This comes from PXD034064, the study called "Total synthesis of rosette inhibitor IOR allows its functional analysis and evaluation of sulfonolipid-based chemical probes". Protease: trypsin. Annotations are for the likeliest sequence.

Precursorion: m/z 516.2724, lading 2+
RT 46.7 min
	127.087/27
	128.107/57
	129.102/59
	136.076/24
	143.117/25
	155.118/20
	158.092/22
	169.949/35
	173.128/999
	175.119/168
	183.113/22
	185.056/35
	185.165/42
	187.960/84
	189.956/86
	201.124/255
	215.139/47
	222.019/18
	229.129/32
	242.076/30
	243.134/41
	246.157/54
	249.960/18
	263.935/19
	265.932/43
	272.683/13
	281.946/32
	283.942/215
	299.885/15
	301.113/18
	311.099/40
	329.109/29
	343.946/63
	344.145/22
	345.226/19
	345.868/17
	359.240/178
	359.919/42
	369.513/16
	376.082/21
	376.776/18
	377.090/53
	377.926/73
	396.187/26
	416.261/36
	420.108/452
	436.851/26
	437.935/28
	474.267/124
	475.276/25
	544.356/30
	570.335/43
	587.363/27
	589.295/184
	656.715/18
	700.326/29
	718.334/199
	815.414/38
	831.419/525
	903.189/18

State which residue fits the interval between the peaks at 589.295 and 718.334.
gap=129.039; residue=glutamate (E); residue mass=129.043

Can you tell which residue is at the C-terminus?
Arginine (R).

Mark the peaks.
175.119 [y1 +R] | 246.157 [y2 +A] | 359.240 [y3 +L] | 474.267 [y4 +D] | 589.295 [y5 +D] | 718.334 [y6 +E] | 831.419 [y7 +L] | 201.124 [b2 +TV] | 158.092 [y1-NH3] | 229.129 [y2-NH3] | 700.326 [y6-H2O] | 183.113 [b2-H2O] | 173.128 [a2] | 215.139 [int. LE-CO] | 243.134 [int. LE] | 344.145 [int. DDL]

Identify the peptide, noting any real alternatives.
* TVLEDDLAR, firm, 99%

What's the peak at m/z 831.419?
m/z 831.419 is identified as y7, representing the last 7 residues (LEDDLAR), charge 1+.